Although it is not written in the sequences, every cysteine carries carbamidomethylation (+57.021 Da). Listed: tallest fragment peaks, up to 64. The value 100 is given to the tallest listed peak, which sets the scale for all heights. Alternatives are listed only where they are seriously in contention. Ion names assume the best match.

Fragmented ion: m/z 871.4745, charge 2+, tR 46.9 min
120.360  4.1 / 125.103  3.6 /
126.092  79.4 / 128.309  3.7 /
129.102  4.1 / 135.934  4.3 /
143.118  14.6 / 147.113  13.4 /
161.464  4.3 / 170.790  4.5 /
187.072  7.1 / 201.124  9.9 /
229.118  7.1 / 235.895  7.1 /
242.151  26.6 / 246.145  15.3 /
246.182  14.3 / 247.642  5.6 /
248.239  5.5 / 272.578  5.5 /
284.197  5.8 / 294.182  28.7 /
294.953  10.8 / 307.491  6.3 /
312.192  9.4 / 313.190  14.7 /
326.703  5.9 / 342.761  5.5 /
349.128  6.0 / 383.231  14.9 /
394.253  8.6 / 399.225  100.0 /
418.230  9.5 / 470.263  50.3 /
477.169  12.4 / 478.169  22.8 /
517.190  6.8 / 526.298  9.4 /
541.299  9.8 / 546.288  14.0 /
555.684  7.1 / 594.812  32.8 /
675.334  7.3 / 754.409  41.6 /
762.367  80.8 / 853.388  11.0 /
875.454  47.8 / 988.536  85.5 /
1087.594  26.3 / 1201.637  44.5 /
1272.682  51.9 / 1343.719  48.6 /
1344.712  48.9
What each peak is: 399.225 = b3, 988.536 = y9, 762.367 = y7, 1272.682 = y12, 470.263 = b4, 1344.712 = y13 M+1, 1343.719 = y13, 875.454 = y8, 1201.637 = y11, 754.409 = b7, 1087.594 = y10, 246.182 = y2, 546.288 = y5, 147.113 = y1, 201.124 = LS internal, 541.299 = b5, 418.230 = y4, 675.334 = y6, 129.102 = y1-H2O
Proposed sequence: [+42.0106]-DIKAANVLLSEQGDVK
Estimated confidence: probable
Alternative assignments: DIK[+42.0106]AANVLLSEQGDVK (unlikely)
Mods: acetylation on the N-terminus | Chemical formula: C75H128N20O27 | Order taken from the database: D1-K3, G13-D14

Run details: This one is from Homo sapiens. Digestion was done with trypsin. Frag. method: HCD.